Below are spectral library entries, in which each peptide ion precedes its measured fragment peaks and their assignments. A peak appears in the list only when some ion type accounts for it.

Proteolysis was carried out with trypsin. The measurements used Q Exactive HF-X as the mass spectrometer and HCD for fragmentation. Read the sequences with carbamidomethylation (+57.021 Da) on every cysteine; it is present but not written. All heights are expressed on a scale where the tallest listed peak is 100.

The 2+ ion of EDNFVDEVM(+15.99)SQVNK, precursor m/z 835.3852
102.057 ... 8 [a1]
120.083 ... 40 [imm(F)]
129.104 ... 38 [y1-H2O]
130.088 ... 9 [y1-NH3]
147.115 ... 22 [y1]
227.069 ... 16 [b2-H2O]
230.080 ... 7 [internal DN]
234.127 ... 22 [internal NF-CO]
244.133 ... 8 [y2-NH3]
245.079 ... 18 [b2]
261.159 ... 41 [y2]
262.123 ... 11 [internal NF]
341.113 ... 70 [b3-H2O]
359.124 ... 62 [b3]
360.229 ... 22 [y3]
361.192 ... 7 [internal NFV]
377.150 ... 8 [internal DNF]
462.206 ... 7 [internal VM(+15.99)SQ]
478.200 ... 37 [a4]
488.186 ... 35 [b4-H2O]
488.290 ... 8 [y4]
506.195 ... 41 [b4]
575.323 ... 32 [y5]
587.253 ... 10 [b5-H2O]
588.240 ... 8 [b5-NH3]
605.265 ... 8 [b5]
658.360 ... 9 [y6-CH4SO]
722.361 ... 35 [y6]
757.434 ... 8 [y7-CH4SO]
821.430 ... 30 [y7]
950.472 ... 21 [y8]
1001.502 ... 32 [y9-CH4SO]
1047.488 ... 8 [y9-H2O]
1048.476 ... 6 [y9-NH3]
1065.503 ... 100 [y9]
1100.572 ... 21 [y10-CH4SO]
1164.571 ... 49 [y10]
1311.641 ... 9 [y11]
Confidence: confident

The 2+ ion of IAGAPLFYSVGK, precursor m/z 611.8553
129.104 ... 63 [y1-H2O]
130.088 ... 37 [y1-NH3]
136.078 ... 44 [imm(Y)]
147.115 ... 100 [y1]
157.136 ... 40 [a2]
185.131 ... 46 [b2]
204.137 ... 17 [y2]
242.153 ... 79 [b3]
285.196 ... 28 [y3-H2O]
313.192 ... 25 [b4]
382.250 ... 16 [a5]
390.241 ... 16 [y4]
410.246 ... 57 [b5]
455.761 ... 22 [y8²⁺]
910.514 ... 68 [y8]
1038.574 ... 34 [y10]
1109.622 ... 19 [y11]
Confidence: confident

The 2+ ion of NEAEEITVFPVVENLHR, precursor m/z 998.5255
175.121 ... 10 [y1]
201.090 ... 5 [internal EA]
216.101 ... 6 [a2]
226.086 ... 3 [b2-H2O]
244.096 ... 35 [b2]
259.096 ... 7 [internal EE]
298.108 ... 3 [b3-NH3]
312.184 ... 5 [y2]
315.134 ... 28 [b3]
330.134 ... 16 [internal EAE]
372.182 ... 4 [internal EEI]
416.183 ... 3 [a4]
427.150 ... 3 [b4-NH3]
444.177 ... 22 [b4]
539.315 ... 9 [y4]
545.226 ... 4 [a5]
555.210 ... 4 [b5-H2O]
556.200 ... 7 [b5-NH3]
573.222 ... 38 [b5]
658.315 ... 5 [a6]
668.362 ... 8 [y5]
686.306 ... 12 [b6]
767.428 ... 8 [y6]
769.346 ... 12 [b7-H2O]
770.337 ... 6 [b7-NH3]
787.356 ... 9 [b7]
866.492 ... 4 [y7]
868.417 ... 11 [b8-H2O]
886.420 ... 4 [b8]
963.550 ... 100 [y8]
989.510 ... 4 [parent-H2O²⁺]
1033.505 ... 4 [b9]
1093.602 ... 3 [y9-NH3]
1110.619 ... 97 [y9]
1209.690 ... 30 [y10]
1310.740 ... 60 [y11]
1423.822 ... 16 [y12]
1552.870 ... 9 [y13]
1681.911 ... 3 [y14]
Confidence: confident

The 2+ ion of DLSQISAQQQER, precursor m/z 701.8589
101.073 ... 48 [imm(Q)]
175.121 ... 9 [y1]
201.126 ... 36 [a2]
229.121 ... 36 [b2]
316.154 ... 8 [b3]
426.204 ... 19 [b4-H2O]
432.228 ... 7 [y3]
444.215 ... 17 [b4]
535.283 ... 7 [y9-H2O²⁺]
535.785 ... 8 [y9-H2O²⁺ iso1]
557.301 ... 7 [b5]
560.286 ... 11 [y4]
688.346 ... 16 [y5]
759.384 ... 21 [y6]
846.417 ... 100 [y7]
959.504 ... 41 [y8]
1087.565 ... 8 [y9]
1174.600 ... 7 [y10]
Confidence: confident